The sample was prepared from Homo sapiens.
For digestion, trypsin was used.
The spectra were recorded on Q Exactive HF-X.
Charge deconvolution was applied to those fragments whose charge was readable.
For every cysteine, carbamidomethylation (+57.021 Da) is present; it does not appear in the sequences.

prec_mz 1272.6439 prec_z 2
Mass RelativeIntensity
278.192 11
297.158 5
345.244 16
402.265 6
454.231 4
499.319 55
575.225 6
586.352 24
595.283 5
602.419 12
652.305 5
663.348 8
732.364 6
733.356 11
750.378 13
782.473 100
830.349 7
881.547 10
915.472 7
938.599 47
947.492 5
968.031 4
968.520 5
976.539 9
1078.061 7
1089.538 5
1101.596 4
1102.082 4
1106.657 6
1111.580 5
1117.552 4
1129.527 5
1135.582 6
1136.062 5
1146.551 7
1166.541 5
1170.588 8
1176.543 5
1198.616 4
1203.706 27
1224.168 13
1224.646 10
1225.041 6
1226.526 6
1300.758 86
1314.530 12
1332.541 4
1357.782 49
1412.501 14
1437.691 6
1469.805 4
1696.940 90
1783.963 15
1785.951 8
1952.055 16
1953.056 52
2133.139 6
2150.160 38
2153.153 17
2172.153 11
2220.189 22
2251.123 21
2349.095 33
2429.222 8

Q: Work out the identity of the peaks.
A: b3-H3PO4 at 297.158, y3 at 345.244, y4 at 402.265, internal PTPAS at 454.231, y5 at 499.319, b5-H2O at 575.225, y6 at 586.352, internal PASPNQ at 595.283, b7-H3PO4 at 663.348, b8-H3PO4 at 750.378, y8 at 782.473, b8-H2O at 830.349, y9 at 881.547, y20-NH3++ at 968.031, y20++ at 976.539, b11-H3PO4 at 1089.538, y11 at 1106.657, b12-H3PO4 at 1146.551, y12 at 1203.706, b12-H2O at 1226.526, y13 at 1300.758, y14 at 1357.782, y17 at 1696.940, y18 at 1783.963, y20 at 1952.055, y22-NH3 at 2133.139, y22 at 2150.160

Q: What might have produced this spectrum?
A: NLS[Phospho]PTPASPNQGPPPQVPVSPGPPK[Label:2H(4)], 98%

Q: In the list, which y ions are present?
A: y3, y4, y5, y6, y8, y9, y11, y12, y13, y14, y17, y18, y20 and y22.

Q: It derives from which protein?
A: Endoplasmic reticulum junction formation protein lunapark (LNPK, Q9C0E8), residues 175 to 199.

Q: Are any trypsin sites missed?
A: There are none.